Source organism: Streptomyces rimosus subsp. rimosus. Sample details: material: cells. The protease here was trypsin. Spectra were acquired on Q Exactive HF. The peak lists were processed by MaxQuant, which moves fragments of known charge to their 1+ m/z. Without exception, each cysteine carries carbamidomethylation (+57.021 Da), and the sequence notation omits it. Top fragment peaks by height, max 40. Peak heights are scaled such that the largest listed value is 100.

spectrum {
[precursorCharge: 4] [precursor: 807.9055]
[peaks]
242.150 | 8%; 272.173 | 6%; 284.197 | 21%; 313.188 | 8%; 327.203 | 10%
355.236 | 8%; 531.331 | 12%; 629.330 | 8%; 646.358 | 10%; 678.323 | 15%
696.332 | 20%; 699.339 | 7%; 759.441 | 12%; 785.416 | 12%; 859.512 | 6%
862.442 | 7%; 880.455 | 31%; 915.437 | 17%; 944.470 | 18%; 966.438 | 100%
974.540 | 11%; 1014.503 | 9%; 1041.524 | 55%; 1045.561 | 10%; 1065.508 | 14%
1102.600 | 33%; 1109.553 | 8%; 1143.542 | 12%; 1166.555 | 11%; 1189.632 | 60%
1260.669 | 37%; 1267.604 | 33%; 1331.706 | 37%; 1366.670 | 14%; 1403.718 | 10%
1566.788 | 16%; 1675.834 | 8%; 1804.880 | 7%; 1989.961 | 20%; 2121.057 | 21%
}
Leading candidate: GHDSISVLAIDPSAEGISLVTTVPCGGHWPR
Estimated confidence: probable, 90%
Alternatives: none found
Modified residues: only the fixed ones; Chemical formula: C141H222N40O45S; Calculated monoisotopic mass: 3227.6033 Da; Precursor mass error: -3.2 ppm; Matched intensity: 41%; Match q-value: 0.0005; Protein match: 6-phosphogluconolactonase (pgl1, A0ABY3YUQ4); Species: Streptomyces rimosus; Precursor neutral mass: 3227.593 Da; Stretches of unproven order: G1-V7, L8-A9, I10-D11, P12-I17, S18-L19, P24-W29, P30-R31
Ions assigned: {"966.438": "y8", "1267.604": "y11", "880.455": "b9", "284.197": "VLA internal", "2121.057": "y20", "696.332": "b7", "1566.788": "y14", "678.323": "b7-H2O", "1366.670": "y12", "1065.508": "y9", "1166.555": "y10", "862.442": "b9-H2O", "272.173": "y2"}